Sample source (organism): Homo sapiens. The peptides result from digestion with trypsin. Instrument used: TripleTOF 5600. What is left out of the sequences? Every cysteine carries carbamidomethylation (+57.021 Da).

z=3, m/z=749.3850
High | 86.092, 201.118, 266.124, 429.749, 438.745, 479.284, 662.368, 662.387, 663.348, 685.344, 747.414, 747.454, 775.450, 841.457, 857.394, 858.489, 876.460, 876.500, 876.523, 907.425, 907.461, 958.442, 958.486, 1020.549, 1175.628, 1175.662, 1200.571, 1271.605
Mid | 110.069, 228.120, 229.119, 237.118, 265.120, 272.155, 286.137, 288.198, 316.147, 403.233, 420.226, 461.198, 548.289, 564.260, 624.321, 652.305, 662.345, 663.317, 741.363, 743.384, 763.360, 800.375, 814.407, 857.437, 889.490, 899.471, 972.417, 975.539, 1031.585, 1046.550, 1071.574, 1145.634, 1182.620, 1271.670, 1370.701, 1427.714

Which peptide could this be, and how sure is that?
RLATYGITVAELTGDHQLCK
Chance of being right: 0.99
Competing matches: none

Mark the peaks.
y3 = 420.226, y4 = 548.289, y5 = 685.344, y6 = 800.375, y7 = 857.394, y8 = 958.442, y10 = 1200.571, y11 = 1271.605, b6 = 662.368, b7 = 775.450, b8 = 876.500, b8^2 = 438.745, b11 = 1175.628, b8-H2O = 858.489, b8-H2O^2 = 429.749, b9-H2O^2 = 479.284, a7 = 747.454, prec-H2O^3 = 743.384, H immonium = 110.069

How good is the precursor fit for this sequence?
The theoretical m/z is 749.3914, which gives an error of -8.6 ppm.

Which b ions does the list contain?
b6, b7, b8 and b11.

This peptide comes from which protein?
U5 small nuclear ribonucleoprotein 200 kDa helicase (SNRNP200, O75643), residues 558 to 577.

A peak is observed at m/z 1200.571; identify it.
Peak m/z 1200.571 -> y10: the last 10 residues (ELTGDHQLCK), charge 1+.